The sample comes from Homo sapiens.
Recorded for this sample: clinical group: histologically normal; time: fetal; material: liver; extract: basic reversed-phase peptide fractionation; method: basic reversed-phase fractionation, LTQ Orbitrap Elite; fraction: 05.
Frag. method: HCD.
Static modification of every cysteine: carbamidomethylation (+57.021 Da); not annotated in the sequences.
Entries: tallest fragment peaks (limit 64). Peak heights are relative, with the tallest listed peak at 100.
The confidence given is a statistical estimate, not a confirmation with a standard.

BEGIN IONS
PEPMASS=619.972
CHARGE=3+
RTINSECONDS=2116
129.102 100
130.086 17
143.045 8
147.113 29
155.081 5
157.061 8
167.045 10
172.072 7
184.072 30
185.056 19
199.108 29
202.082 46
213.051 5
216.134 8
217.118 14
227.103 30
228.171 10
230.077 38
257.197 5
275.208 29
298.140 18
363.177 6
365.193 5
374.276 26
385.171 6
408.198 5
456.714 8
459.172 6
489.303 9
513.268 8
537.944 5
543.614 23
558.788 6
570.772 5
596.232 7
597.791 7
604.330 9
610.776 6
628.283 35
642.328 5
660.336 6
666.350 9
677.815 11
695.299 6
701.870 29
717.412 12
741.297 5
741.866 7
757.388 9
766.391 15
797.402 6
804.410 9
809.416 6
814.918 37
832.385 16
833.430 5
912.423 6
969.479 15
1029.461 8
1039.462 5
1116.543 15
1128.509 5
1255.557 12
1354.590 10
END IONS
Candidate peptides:
1) NDPEASKFHDIDDVKK (prob. 0.99)
Mods: none; Elemental formula: C80H124N22O29; Cleavages seen: 11 of 15; Organism: Homo sapiens; Measured neutral mass: 1856.894 Da
Explained peaks:
y(1)-H2O 129.102
y(1)-NH3 130.086
y(1) 147.113
a(2) 202.082
b(2)-NH3 213.051
b(2) 230.077
y(2)-H2O 257.197
y(2) 275.208
int. PEA 298.140
y(3) 374.276
int. PEAS 385.171
int. DIDD 459.172
y(4) 489.303
int. PEASK 513.268
y(14) 3+ 543.614
y(9) 2+ 558.788
b(6)-H2O 596.232
y(5) 604.330
int. PEASKF 660.336
y(11) 2+ 666.350
y(12) 2+ 701.870
y(6) 717.412
y(13)-H2O 2+ 757.388
y(13) 2+ 766.391
y(14) 2+ 814.918